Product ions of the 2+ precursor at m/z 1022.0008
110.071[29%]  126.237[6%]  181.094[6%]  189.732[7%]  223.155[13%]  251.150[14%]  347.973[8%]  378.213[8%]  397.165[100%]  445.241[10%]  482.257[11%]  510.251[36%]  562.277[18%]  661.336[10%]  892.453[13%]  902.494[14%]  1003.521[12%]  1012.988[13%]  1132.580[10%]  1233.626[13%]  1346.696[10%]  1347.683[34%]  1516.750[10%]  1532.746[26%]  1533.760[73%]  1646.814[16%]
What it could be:
* C[Carbamidomethyl]VHIWNTQ[Deamidated]TGALVHSYR, 0.98
PTMs: carbamidomethylation on C1 and deamidation on Q8 | Chemical formula: C90H135N27O26S | Monoisotopic mass: 2041.9792 Da | Cleavages seen: 10 of 16 | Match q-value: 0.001 | Protein: F-box-like/WD repeat-containing protein TBL1XR1 (Tbl1xr1, Q8BHJ5) | Residues: 465-481 | Species: Mus musculus
Peak assignments:
110.071  H immonium
223.155  int(HI-CO)
251.150  int(HI)
397.165  b3
482.257  a4
510.251  b4
562.277  y4
661.336  y5
892.453  y15 2+
902.494  y8
1003.521  y9
1012.988  parent-H2O 2+
1132.580  y10
1233.626  y11
1347.683  y12
1533.760  y13
1646.814  y14

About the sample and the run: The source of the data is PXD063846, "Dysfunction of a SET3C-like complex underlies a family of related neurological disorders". The sample under study is from Mus musculus. Recorded for this sample: strain: Flp-In T-REx 293; material: cells; genotype: TBLR1 knockout; treatment: bait: wild-type TBLR1-mCherry. Digestion: trypsin. Method used for fragmentation: HCD.